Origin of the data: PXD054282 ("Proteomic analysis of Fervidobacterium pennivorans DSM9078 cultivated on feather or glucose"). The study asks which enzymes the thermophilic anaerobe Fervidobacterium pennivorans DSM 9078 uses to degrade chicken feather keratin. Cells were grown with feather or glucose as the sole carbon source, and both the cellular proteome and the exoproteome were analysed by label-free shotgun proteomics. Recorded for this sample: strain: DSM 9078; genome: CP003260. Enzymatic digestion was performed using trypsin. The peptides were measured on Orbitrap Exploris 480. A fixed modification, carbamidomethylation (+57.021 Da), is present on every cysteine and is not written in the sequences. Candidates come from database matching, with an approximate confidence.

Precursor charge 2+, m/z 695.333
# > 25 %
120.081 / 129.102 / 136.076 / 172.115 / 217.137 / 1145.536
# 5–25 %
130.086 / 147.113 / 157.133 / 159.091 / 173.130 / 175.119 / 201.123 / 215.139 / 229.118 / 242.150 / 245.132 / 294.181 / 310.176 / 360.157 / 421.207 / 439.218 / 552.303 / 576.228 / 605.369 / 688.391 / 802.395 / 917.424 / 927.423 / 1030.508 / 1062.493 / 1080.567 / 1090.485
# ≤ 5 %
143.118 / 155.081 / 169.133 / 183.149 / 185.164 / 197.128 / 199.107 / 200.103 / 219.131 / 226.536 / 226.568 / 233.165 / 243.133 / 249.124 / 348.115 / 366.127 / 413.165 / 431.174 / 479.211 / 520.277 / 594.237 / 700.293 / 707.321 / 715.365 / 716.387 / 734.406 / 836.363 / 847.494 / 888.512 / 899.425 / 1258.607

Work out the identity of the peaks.
147.113	y1+
310.176	y2+
439.218	y3+
552.303	y4+
715.365	y5+
802.395	y6+
917.424	y7+
1030.508	y8+
1145.536	y9+
1258.607	y10+
245.132	b2+
360.157	b3+
129.102	y1-H2O+
130.086	y1-NH3+
421.207	y3-H2O+
217.137	a2+
201.123	internal ID-CO
215.139	internal IE-CO
229.118	internal ID
243.133	internal IE
366.127	internal DSY
431.174	internal DIDS
479.211	internal IDSY
136.076	Y immonium

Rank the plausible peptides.
* MIDIDSYIEYK, probability 0.99

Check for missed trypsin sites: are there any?
Count: 0.

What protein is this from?
CotH protein (Ferpe_1819, H9UEC7), residues 349 to 359.